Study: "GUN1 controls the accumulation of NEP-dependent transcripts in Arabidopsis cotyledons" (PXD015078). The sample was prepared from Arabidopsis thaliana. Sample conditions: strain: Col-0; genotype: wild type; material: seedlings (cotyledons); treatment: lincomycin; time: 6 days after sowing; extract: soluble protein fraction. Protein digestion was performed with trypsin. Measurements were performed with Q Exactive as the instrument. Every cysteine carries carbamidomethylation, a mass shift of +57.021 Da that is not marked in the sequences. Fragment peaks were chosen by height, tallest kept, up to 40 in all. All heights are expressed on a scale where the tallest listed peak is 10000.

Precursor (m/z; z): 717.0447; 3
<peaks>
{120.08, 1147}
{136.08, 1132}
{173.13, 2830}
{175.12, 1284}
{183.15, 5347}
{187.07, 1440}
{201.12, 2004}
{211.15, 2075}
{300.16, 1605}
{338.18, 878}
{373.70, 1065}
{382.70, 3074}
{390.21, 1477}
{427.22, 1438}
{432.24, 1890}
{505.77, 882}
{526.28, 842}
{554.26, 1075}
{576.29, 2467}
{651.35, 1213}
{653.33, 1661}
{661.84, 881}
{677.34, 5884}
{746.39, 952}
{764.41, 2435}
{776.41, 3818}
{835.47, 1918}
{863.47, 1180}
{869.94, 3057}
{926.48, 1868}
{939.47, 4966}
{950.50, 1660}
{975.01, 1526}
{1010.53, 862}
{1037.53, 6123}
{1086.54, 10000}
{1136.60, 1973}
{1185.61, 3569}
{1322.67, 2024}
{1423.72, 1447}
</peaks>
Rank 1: LSPLTDVTHVFYVTWTNR, probability 0.99
Elemental formula: C100H149N25O28; Theoretical neutral mass: 2148.1004 Da; Precursor mass error: +5.5 ppm; Bond coverage: 13 of 17; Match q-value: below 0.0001; Order taken from the database: L1-S2, T5-V7, T16-N17
Fragment assignments: y1 (175.12), y3 (390.21), y4 (576.29), y5 (677.34), y6 (776.41), y7 (939.47), y8 (1086.54), y9 (1185.61), y10 (1322.67), y10++ (661.84), y11 (1423.72), y14++ (869.94), y15++ (926.48), y16++ (975.01), b2 (201.12), y10-NH3++ (653.33), a2 (173.13), int PL-CO (183.15), int PL (211.15), int VTH (338.18), int PLTD (427.22), immonium F (120.08), immonium Y (136.08)